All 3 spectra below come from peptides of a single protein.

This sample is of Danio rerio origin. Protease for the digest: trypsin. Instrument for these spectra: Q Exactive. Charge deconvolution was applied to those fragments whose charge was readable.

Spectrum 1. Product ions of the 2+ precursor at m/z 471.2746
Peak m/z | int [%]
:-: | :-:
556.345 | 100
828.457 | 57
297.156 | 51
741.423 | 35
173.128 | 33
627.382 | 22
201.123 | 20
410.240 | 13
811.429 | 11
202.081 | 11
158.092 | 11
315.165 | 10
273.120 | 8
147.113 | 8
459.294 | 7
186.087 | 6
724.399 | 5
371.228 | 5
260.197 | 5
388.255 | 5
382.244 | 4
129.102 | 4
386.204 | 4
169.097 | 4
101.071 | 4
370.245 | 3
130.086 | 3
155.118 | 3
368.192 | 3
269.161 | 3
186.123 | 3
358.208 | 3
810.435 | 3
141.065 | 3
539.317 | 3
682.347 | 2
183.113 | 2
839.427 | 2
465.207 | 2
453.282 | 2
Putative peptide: ISNAPAQIK (99%)
Identified fragments: y5 556.345; y8 828.457; b3-H2O 297.156; y7 741.423; a2 173.128; y6 627.382; b2 201.123; internal PAQI 410.240; y8-NH3 811.429; internal SN 202.081; internal NA-CO 158.092; b3 315.165; internal SNA 273.120; y1 147.113; y4 459.294; internal NA 186.087; y7-NH3 724.399; y3-NH3 371.228; y2 260.197; y3 388.255; y1-H2O 129.102; b4 386.204; internal AP 169.097; imm Q 101.071; y3-H2O 370.245; y1-NH3 130.086; b4-H2O 368.192; a4 358.208; y5-NH3 539.317; b7 682.347; b2-H2O 183.113

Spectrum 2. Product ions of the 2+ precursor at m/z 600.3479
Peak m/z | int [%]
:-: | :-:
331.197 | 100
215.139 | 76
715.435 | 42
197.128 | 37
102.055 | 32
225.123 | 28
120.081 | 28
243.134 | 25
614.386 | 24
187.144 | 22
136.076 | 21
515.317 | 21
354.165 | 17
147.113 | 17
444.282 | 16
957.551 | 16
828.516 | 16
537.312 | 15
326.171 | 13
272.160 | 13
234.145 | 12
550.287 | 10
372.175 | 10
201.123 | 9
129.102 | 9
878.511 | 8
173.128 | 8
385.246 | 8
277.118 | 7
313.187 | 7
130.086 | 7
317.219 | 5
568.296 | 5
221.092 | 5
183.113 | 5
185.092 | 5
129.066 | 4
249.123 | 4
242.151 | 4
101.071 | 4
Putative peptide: ELELTVALPSK (99%)
Identified fragments: y3 331.197; a2 215.139; y7 715.435; a1 102.055; b2-H2O 225.123; b2 243.134; y6 614.386; y5 515.317; b3-H2O 354.165; y1 147.113; y4 444.282; y9 957.551; y8 828.516; internal TVA 272.160; y2 234.145; b3 372.175; internal TV 201.123; y1-H2O 129.102; internal TV-CO 173.128; internal LTVA 385.246; y3-H2O 313.187; y1-NH3 130.086; b5-H2O 568.296; internal TV-H2O 183.113; internal PS 185.092

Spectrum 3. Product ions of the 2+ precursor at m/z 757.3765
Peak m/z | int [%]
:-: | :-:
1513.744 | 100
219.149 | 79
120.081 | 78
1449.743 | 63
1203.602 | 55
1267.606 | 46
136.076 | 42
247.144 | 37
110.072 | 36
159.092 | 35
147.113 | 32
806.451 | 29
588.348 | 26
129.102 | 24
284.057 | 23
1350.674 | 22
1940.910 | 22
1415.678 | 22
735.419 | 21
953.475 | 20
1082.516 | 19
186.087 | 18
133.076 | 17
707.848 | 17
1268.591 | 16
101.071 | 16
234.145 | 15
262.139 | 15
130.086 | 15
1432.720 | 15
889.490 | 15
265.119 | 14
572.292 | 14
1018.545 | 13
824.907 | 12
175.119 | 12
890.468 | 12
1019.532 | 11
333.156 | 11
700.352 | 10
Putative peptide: VFGQEM(ox)AFGRIDK (99%)
Identified fragments: precursor 1513.744; a2 219.149; imm F 120.081; y11 1267.606; b2 247.144; y1 147.113; y7 806.451; y5 588.348; y1-H2O 129.102; y12-CH4SO 1350.674; y6 735.419; y8 953.475; y9 1082.516; y12^2+ 707.848; imm Q 101.071; y2 262.139; y1-NH3 130.086; y8-CH4SO 889.490; internal FGQ 333.156

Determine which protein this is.
Vitellogenin 2 (vtg2, Q1MTC4).